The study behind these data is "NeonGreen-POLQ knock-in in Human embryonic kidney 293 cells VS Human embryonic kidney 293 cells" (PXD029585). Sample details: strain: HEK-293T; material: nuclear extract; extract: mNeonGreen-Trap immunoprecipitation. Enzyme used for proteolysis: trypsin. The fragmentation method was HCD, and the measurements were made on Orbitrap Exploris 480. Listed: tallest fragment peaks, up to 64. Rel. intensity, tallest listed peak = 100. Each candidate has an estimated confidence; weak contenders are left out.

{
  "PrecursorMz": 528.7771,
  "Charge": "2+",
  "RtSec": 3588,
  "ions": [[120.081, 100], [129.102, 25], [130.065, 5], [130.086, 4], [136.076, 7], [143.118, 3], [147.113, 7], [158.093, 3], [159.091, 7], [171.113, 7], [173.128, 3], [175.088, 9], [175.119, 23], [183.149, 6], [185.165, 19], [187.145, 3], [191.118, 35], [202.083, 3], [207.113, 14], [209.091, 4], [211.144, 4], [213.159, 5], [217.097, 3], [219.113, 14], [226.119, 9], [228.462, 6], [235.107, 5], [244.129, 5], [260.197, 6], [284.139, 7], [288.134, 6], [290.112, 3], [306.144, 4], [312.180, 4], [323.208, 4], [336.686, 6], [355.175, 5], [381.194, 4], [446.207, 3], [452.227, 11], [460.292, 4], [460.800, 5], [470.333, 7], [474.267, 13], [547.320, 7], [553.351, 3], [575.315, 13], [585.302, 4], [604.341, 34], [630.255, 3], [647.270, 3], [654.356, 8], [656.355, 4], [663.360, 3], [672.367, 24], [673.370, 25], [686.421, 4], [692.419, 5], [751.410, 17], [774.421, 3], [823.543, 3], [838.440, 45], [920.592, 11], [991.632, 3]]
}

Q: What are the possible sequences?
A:
* AFSFGSALTR (high)

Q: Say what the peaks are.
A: 175.119 y1, 460.292 y4, 547.320 y5, 604.341 y6, 751.410 y7, 838.440 y8, 219.113 b2, 306.144 b3, 158.093 y1-NH3, 288.134 b3-H2O, 191.118 a2, 207.113 internal FS-CO, 217.097 internal FS-H2O, 235.107 internal FS, 120.081 Imm-F
Apparently also in the isolation window: IVPPWAPPKQPILK (3+, m/z 528.66): 147.113 y1, 213.159 b2, 260.197 y2, 470.333 y4, 823.543 y7, 920.592 y8, 991.632 y9